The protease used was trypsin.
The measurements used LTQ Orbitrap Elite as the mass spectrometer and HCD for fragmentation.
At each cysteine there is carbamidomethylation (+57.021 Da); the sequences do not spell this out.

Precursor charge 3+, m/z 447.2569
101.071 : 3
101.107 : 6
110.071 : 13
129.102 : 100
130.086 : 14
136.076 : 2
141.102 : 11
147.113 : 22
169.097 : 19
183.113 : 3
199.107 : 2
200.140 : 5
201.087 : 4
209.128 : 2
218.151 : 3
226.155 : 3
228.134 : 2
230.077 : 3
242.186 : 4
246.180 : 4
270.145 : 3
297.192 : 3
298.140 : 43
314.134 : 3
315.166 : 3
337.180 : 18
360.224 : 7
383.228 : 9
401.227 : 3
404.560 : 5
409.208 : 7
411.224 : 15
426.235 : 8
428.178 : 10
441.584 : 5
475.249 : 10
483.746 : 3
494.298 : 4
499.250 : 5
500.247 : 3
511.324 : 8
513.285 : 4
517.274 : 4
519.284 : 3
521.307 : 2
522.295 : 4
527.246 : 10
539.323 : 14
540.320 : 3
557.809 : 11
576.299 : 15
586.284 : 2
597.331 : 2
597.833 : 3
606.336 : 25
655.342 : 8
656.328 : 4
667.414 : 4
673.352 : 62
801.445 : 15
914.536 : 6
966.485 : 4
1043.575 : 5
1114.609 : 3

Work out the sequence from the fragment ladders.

From precursor m/z 447.2569 and charge 3+, the neutral mass comes to 1338.749 Da.

The y ions, taken from the C-terminus, build up from water plus a proton (19.018):
y1 147.113: +128.095 = K
y2 246.180: +99.067 = V
y3 360.224: +114.044 = N
y4 475.249: +115.025 = possibly D
y5 576.299: +101.050 = T
y6 673.352: +97.053 = P
y7 801.445: +128.093 = K
y8 914.536: +113.091 = L/I
y9 1043.575: +129.039 = E
y10 1114.609: +71.034 = A
MH+ minus the last y ion: 225.15 = a gap that fits K + P (order open)

b series (read from the N-terminus; start 1.007, a proton):
b2 226.155: +225.148 = a gap that fits K + P (order open)
b3 297.192: +71.037 = A
b4 426.235: +129.043 = E
b5 539.323: +113.088 = L/I
b6 667.414: +128.091 = K

Reading, N- to C-terminus: [225.148 Da]AELKPT[115.025 Da]NVK (unresolved stretches are given as masses). Mass does not tell L from I, so L stands for either.

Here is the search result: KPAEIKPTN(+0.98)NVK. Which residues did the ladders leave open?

The gap of 225.148 is KP, calculated 225.148.
The gap of 115.025 is N(+0.98), calculated 115.027.
Total: 1338.751 Da calculated, 1338.749 Da from the precursor.

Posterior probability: 95%
Ion assignments:
- 147.113: y1
- 246.180: y2
- 360.224: y3
- 475.249: y4
- 576.299: y5
- 673.352: y6
- 337.180: y6^2
- 801.445: y7
- 401.227: y7^2
- 914.536: y8
- 1043.575: y9
- 522.295: y9^2
- 1114.609: y10
- 557.809: y10^2
- 606.336: y11^2
- 404.560: y11^3
- 226.155: b2
- 297.192: b3
- 426.235: b4
- 539.323: b5
- 667.414: b6
- 597.331: b11^2
- 129.102: y1-H2O
- 130.086: y1-NH3
- 655.342: y6-H2O
- 656.328: y6-NH3
- 513.285: y9-H2O^2
- 209.128: b2-NH3
- 409.208: b4-NH3
- 521.307: b5-H2O
- 101.107: a1
- 511.324: a5
- 441.584: parent-NH3^3
- 141.102: PA-CO internal
- 169.097: PA internal
- 199.107: PT internal
- 201.087: AE internal
- 230.077: N(+0.98)N internal
- 242.186: IK internal
- 298.140: PAE internal
- 314.134: PTN(+0.98) internal
- 411.224: PAEI internal
- 428.178: PTN(+0.98)N internal
- 527.246: PTN(+0.98)NV internal
- 597.833: b11^2 13C